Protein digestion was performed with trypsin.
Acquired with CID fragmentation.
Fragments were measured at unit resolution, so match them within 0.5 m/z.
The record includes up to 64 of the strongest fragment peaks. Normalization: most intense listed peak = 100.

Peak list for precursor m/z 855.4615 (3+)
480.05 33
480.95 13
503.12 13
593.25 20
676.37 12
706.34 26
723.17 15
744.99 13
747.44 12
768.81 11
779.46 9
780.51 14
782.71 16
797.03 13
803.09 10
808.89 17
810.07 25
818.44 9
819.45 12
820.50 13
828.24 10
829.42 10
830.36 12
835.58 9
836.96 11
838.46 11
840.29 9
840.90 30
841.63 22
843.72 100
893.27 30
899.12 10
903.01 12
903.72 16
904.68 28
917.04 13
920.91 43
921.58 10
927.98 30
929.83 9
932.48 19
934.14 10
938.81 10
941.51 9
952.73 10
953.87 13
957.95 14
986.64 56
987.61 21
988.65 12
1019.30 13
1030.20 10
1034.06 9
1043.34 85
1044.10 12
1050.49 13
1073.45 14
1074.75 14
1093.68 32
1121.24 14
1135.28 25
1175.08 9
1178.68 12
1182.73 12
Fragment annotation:
480.05 → y4
593.25 → y5 +L
706.34 → y6 +L
819.45 → y7 +L
744.99 → b15 2+
780.51 → b16 2+ +A
986.64 → b20 2+
1043.34 → b21 2+ +L
1093.68 → b22 2+ +T
920.91 → b19-H2O 2+
480.95 → y4 isotope
Peptide call: VGYTPGVLTDATAELAVSLLLTTCR (highly likely, 90%)
PTMs: none; Elemental formula: C113H190N28O37S; Theoretical neutral mass: 2563.3567 Da; Precursor error: +2.3 ppm; Explained intensity: 29%; Backbone bonds with an ion: 7 of 24; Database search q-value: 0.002; Stretches of unproven order: V1-L15, V17-S18, T23-R25